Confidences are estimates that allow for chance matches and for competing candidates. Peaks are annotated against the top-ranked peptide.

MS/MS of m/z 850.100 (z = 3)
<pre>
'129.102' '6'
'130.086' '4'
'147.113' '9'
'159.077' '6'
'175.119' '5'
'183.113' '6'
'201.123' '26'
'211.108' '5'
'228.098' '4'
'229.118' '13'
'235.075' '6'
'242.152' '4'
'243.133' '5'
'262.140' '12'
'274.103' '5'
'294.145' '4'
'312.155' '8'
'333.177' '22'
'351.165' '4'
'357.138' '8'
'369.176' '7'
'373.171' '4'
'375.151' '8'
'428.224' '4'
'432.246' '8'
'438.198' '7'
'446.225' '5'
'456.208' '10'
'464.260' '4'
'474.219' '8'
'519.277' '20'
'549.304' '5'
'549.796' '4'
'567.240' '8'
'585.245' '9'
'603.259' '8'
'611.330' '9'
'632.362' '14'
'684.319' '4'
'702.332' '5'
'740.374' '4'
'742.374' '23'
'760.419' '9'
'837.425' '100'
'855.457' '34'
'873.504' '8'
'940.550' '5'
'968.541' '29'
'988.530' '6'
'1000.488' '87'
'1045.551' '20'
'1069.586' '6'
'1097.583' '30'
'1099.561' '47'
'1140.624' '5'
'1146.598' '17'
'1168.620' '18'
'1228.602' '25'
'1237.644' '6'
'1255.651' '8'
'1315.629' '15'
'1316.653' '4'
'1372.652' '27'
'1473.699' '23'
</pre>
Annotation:
y1-18: 129.102
y1-17: 130.086
y1: 147.113
internal AS: 159.077
internal LS-18: 183.113
internal LS: 201.123
internal DL: 229.118
internal SM[Oxidation]: 235.075
internal LQ: 242.152
internal LE: 243.133
y2: 262.140
internal TGD: 274.103
y3: 333.177
internal SVAD: 373.171
y4: 432.246
y5: 519.277
y6: 632.362
b6: 742.374
y7: 760.419
b7: 855.457
y8: 873.504
a8: 940.550
b8: 968.541
y9: 988.530
y10: 1045.551
a9: 1069.586
b9: 1097.583
b20-18^2+: 1099.561
a10: 1140.624
y11: 1146.598
b10: 1168.620
b11-18: 1237.644
b11: 1255.651
Putative peptide: VIREEDLLEASM[Oxidation]TGDLQLSVADK (0.99)
Modifications: oxidation on M12
Elemental formula: C107H182N28O41S
Theoretical neutral mass: 2547.2738 Da
Backbone bonds with an ion: 17 of 22
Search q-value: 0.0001
Measured neutral mass: 2547.278 Da
Stretches of unproven order: V1-D6

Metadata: Proteins were proteolysed with trypsin. Fragmentation by HCD; spectra measured on Orbitrap Exploris 480.